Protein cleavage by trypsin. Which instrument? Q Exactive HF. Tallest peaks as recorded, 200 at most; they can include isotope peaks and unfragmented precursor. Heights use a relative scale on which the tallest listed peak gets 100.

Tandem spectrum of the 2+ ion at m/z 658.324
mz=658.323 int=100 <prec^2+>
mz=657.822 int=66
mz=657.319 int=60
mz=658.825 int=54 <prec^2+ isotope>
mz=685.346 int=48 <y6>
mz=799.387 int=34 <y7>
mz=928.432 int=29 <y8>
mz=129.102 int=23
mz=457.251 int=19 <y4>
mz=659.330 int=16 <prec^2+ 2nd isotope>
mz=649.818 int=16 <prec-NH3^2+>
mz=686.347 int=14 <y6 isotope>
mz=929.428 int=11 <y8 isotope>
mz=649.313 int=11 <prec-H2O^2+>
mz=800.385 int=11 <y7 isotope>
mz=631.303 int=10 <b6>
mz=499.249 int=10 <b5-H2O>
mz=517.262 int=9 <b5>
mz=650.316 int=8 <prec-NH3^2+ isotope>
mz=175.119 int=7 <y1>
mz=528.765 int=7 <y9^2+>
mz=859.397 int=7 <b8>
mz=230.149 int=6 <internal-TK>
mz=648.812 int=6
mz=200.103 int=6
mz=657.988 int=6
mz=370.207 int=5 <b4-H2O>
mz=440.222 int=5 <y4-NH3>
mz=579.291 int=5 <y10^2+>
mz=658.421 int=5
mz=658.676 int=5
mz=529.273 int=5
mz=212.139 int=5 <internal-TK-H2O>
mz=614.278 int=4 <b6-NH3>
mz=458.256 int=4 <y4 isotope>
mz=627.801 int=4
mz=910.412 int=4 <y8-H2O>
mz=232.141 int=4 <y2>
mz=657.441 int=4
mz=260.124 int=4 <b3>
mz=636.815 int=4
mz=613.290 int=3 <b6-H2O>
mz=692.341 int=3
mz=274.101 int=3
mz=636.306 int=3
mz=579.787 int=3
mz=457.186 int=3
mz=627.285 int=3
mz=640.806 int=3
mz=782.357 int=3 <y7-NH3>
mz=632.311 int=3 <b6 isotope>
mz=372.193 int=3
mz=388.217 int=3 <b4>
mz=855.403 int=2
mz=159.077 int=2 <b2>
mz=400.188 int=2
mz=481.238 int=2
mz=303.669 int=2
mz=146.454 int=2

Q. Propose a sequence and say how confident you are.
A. TGTKENPMPQGR
Confidence: 99%